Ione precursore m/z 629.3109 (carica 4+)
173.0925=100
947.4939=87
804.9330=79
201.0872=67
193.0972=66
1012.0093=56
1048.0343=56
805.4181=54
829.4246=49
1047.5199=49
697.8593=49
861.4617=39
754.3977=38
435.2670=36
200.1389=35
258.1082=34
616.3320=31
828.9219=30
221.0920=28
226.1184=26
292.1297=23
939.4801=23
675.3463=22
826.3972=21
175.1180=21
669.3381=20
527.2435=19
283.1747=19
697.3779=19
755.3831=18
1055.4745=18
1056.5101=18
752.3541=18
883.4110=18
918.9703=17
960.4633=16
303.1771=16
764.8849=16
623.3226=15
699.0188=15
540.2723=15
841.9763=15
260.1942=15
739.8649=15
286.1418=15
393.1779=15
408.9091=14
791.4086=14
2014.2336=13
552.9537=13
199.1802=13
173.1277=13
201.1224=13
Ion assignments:
| m/z | ion |
|---|---|
| 173.09 | a2 |
| 947.49 | y16 2+ |
| 804.93 | y13 2+ |
| 201.09 | b2 |
| 193.10 | GY-CO internal |
| 1012.01 | y17 2+ |
| 1047.52 | y18 2+ |
| 697.86 | y11 2+ |
| 861.46 | y14 2+ |
| 754.40 | y12 2+ |
| 435.27 | y3 |
| 258.11 | b3 |
| 616.33 | y10 2+ |
| 221.09 | GY internal |
| 292.13 | GYA internal |
| 175.12 | y1 |
| 918.97 | y15 2+ |
| 173.13 | VT-CO internal |
| 201.12 | VT internal |
Proposed sequence: AEGYAEGDLTLYHRTSVTDFLR, confident
Theoretical neutral mass: 2513.2187 Da
Error: -1.7 ppm
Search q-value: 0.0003

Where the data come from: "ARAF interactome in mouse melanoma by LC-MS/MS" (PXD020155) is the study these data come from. Species: Mus musculus. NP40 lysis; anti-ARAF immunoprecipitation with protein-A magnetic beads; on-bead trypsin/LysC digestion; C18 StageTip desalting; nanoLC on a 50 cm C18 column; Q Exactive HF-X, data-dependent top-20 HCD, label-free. Conditions of this sample: strain: NRAS-mutated mouse melanoma cells; material: cultured melanoma cells; medium: HAM F-12 with 10% fetal bovine serum; extract: anti-ARAF immunoprecipitation, on-bead tryptic digest. The protease here was trypsin. The spectra come from Q Exactive HF-X, and fragmentation was by HCD.